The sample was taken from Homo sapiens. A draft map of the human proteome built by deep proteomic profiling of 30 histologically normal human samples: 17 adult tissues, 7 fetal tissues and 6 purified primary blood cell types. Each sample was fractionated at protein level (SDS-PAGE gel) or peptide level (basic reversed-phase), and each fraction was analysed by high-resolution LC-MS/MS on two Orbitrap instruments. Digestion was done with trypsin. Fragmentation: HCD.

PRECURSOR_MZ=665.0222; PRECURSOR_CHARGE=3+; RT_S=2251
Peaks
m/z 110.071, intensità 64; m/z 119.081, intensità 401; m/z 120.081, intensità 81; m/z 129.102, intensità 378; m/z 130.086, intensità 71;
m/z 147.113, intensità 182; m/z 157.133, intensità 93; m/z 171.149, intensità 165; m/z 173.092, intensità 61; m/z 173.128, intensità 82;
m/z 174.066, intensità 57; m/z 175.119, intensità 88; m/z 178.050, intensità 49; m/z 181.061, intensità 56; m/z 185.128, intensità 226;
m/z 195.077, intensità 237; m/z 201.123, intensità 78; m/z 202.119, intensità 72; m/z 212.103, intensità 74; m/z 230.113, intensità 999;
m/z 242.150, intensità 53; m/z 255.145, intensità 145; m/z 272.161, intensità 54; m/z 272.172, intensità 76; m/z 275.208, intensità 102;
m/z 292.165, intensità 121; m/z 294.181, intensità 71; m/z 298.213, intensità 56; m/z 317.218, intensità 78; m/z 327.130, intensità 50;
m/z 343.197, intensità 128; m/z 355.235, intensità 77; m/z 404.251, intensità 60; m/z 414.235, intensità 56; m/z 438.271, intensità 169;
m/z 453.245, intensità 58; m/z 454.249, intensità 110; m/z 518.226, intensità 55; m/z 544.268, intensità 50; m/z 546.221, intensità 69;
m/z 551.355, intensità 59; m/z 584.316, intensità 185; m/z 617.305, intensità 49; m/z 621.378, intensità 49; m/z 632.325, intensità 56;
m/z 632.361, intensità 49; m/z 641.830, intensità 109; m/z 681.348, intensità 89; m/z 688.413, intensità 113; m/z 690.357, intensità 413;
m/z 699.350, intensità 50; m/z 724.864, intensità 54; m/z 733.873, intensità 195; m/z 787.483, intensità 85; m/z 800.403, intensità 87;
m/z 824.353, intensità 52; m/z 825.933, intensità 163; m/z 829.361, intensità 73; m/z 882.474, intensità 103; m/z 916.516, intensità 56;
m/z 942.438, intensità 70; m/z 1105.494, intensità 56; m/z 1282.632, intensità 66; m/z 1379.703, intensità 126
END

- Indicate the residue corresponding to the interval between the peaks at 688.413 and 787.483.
  The interval measures 99.070 and matches valine (V), residue mass 99.068.

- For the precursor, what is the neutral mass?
  The neutral mass is 1992.045 Da, from (m/z − 1.00728) × 3.

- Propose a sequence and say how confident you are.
  TQIALSPN[Deamidated]NHEVHIYKK (strong, 90%) or TQIALSPNN[Deamidated]HEVHIYKK (very weak, 5%)

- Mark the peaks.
  230.113 = b2 | 690.357 = y11^2 | 129.102 = y1-H2O | 185.128 = IA internal | 733.873 = y12^2 | 584.316 = y9^2 | 147.113 = y1 | 438.271 = y3 | 825.933 = y14^2 | 343.197 = b3 | 1379.703 = y11 | 292.165 = YK internal | 688.413 = y5 | 641.830 = y10^2 | 882.474 = y15^2 | 275.208 = y2 | 157.133 = IA-CO internal | 681.348 = y11-H2O^2 | 787.483 = y6 | 173.128 = LS-CO internal | 201.123 = LS internal | 212.103 = b2-H2O | 202.119 = a2 | 130.086 = y1-NH3 | 110.071 = imm H | 551.355 = y4 | 414.235 = b4 | 298.213 = IAL internal | 916.516 = y7 | 724.864 = y12-H2O^2 | 272.161 = ALS internal | 242.150 = QI internal | 327.130 = PN[Deamidated]N internal

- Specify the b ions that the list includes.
  b2, b3 and b4.

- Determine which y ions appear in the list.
  y1, y2, y3, y4, y5, y6, y7, y9, y10, y11, y12, y14 and y15.